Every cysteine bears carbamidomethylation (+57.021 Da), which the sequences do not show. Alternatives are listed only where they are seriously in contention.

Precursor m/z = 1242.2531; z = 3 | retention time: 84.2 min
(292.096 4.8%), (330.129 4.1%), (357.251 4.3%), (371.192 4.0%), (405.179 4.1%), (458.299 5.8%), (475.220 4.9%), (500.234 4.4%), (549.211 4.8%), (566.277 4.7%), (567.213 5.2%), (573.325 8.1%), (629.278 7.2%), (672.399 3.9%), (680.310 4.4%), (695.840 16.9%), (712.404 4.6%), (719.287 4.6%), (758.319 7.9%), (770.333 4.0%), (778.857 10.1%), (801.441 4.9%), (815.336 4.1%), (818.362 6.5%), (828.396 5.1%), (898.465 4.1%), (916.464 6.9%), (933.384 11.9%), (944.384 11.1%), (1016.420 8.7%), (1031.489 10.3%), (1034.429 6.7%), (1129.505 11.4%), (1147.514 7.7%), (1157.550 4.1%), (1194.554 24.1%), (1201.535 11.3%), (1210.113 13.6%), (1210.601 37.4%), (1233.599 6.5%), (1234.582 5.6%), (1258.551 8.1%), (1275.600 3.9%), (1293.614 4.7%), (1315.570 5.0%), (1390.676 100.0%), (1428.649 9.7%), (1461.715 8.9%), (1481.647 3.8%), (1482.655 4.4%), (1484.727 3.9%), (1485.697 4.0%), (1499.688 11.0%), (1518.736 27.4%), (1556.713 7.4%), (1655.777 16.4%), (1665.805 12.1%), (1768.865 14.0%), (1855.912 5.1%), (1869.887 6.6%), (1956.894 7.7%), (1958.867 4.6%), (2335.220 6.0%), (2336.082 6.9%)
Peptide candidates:
  AVAEEEEGEKEGGLAGVLSGM(ox)FGAPVYDDEVDTIPK (confident)
Precursor error: +0.7 ppm | From protein: ZNF598/HEL2 PAH domain-containing protein (Esi_0638_0005, D7G5E7)
Marked peaks: 1390.676 = y12 | 1518.736 = y14 | 1194.554 = y10 | 695.840 = y12(2+) | 1655.777 = b17 | 1768.865 = b18 | 1665.805 = y15 | 1201.535 = b11 | 944.384 = b9 | 1499.688 = b15 | 1031.489 = y9 | 778.857 = b16(2+) | 1428.649 = b14 | 1461.715 = y13 | 1258.551 = b12 | 573.325 = y5 | 758.319 = b7 | 1956.894 = y18 | 1556.713 = b16 | 629.278 = b6 | 916.464 = y8 | 458.299 = y4 | 828.396 = b17(2+) | 1855.912 = b19 | 1315.570 = b13 | 475.220 = internal PVYD | 801.441 = y7 | 292.096 = internal SGM(ox) | 1293.614 = y11 | 719.287 = internal PVYDDE | 500.234 = b5 | 1482.655 = b15-NH3 | 357.251 = y3 | 815.336 = b8 | 405.179 = internal LSGM(ox) | 330.129 = internal AEE | 898.465 = y8-H2O | 371.192 = b4 | 1275.600 = y11-H2O | 672.399 = y6

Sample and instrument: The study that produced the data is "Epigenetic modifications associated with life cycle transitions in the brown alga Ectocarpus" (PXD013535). The analysed material came from Ectocarpus siliculosus. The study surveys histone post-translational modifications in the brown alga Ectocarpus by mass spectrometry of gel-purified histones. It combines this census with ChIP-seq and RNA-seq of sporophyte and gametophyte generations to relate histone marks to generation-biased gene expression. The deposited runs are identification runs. Recorded for this sample: strain: Ec32; material: histones from isolated nuclei; extract: acid-extracted histones, SDS-PAGE gel band, protease digest. Proteins were subjected to digestion with trypsin. Instrument used: Q Exactive HF-X. Fragmentation used: HCD.